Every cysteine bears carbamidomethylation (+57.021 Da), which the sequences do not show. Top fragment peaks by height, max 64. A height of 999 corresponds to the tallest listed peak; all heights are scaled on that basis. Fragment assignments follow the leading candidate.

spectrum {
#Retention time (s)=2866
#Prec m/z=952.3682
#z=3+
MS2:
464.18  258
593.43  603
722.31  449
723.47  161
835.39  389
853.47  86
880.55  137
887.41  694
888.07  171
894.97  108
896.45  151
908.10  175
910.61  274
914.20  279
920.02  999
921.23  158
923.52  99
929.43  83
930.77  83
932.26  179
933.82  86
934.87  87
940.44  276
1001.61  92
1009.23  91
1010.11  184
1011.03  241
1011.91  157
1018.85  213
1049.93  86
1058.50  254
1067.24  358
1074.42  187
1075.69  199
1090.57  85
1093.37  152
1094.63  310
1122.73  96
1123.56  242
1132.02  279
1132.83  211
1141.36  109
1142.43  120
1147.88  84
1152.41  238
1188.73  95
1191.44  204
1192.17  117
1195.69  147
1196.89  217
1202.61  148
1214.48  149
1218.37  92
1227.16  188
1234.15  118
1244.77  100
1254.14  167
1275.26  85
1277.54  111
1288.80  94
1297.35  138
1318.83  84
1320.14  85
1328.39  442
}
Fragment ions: 920.02 (precursor-H3PO4+++); 593.43 (y5); 722.31 (y6); 1328.39 (y22++); 835.39 (y7); 1067.24 (b18++); 1132.02 (b19++ or y18-H2O++); 464.18 (y4); 1011.03 (b17++); 1018.85 (y16++ or b18-H3PO4++); 1191.44 (y19++); 1075.69 (y17++); 1227.16 (y20++); 1254.14 (b21++); 723.47 (y6 iso1)
Candidate: SLSDATMLIHS[Phospho]S[Phospho]EEDEDLEEDSSR
Confidence: 70%
Not ruled out: SLSDAT[Phospho]MLIHSS[Phospho]EEDEDLEEDSSR 10%; SLSDAT[Phospho]MLIHS[Phospho]SEEDEDLEEDSSR 10%
Same sequence; the site is what is uncertain.
Source protein: Tyrosine-protein phosphatase non-receptor type (Ptpn21, G5E8J4); Protein's organism: Mus musculus

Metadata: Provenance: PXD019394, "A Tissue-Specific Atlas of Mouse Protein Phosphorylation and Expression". The biological source of the sample is Mus musculus. Recorded for this sample: run type: fraction series; material: testis; extract: phosphopeptides, SCX-IMAC enrichment; fraction: 5. Proteins were proteolysed with trypsin. How were the spectra acquired? On LTQ Orbitrap, using CID. Low-resolution MS/MS; allow 0.5 m/z on fragment masses.